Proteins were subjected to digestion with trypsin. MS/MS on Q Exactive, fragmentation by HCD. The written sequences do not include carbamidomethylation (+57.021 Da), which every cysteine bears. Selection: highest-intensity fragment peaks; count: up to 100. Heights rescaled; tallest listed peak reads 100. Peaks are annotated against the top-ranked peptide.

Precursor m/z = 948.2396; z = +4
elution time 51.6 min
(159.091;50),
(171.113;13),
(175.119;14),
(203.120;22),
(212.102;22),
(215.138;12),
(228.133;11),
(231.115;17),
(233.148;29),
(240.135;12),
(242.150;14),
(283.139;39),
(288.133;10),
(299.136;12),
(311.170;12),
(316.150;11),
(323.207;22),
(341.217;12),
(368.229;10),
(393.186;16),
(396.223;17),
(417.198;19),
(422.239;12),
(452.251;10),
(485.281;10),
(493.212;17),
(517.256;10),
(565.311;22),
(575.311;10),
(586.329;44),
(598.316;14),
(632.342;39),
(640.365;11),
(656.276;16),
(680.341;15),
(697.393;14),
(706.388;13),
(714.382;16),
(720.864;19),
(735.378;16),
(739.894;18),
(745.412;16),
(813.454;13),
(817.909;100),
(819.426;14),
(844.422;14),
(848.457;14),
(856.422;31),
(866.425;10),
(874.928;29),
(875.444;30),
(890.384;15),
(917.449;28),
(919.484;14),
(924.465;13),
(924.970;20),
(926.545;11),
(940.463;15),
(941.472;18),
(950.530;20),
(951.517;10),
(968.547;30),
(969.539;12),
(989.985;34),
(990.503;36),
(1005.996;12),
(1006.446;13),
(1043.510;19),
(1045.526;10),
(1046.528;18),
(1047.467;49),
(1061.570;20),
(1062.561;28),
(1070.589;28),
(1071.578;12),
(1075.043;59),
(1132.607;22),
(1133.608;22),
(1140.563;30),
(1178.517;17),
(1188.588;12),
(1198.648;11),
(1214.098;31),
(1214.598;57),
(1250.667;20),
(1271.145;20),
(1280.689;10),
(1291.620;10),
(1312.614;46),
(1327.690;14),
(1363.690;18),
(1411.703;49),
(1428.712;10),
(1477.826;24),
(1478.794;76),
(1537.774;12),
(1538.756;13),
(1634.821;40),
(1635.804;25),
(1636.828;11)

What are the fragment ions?
y1 +R: 175.119
y4 +QYV: 565.311
y5 +D: 680.341
y8 +ISY: 1043.510
y11 +PGD: 1312.614
y12^2 +K: 720.864
y13 +P: 1537.774
y14 +P: 1634.821
y14^2: 817.909
y15^2 +N: 874.928
y16^2 +V: 924.465
y17^2 +M: 989.985
y18^2 +L: 1046.528
y19^2 +G: 1075.043
y20^2 +M: 1140.563
y21^2 +F: 1214.098
y25^2: 1411.703
y25^3: 941.472
b2 +VA: 171.113
b10: 968.547
b13 +PGQ: 1250.667
y15-NH3^2: 866.425
b3-H2O: 240.135
b7-H2O: 640.365
b10-H2O: 950.530
b10-NH3: 951.517
internal PGQ: 283.139
internal SPN: 299.136
internal PNV: 311.170
internal DIS: 316.150
internal PPK: 323.207
internal PGQI: 396.223
y16^2 M+1: 924.970
y21^2 M+1: 1214.598

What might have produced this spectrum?
VASISLSPNVPGQIFMGLMVNPPKPGDISYDQYVR (prob. 99%)

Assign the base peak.
The ion y14^2 gives the peak at m/z 817.909; it corresponds to the last 14 residues (PPKPGDISYDQYVR), charge 2+.

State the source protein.
Glutamate--glyoxylate aminotransferase 2 (LOC104216677, A0A1U7VJI5, Nicotiana sylvestris), residues 320 to 354 (other genes whose proteins hold it: 1).

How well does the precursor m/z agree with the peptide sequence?
The calculated m/z equals 948.2390; accordingly, the error equals +0.6 ppm.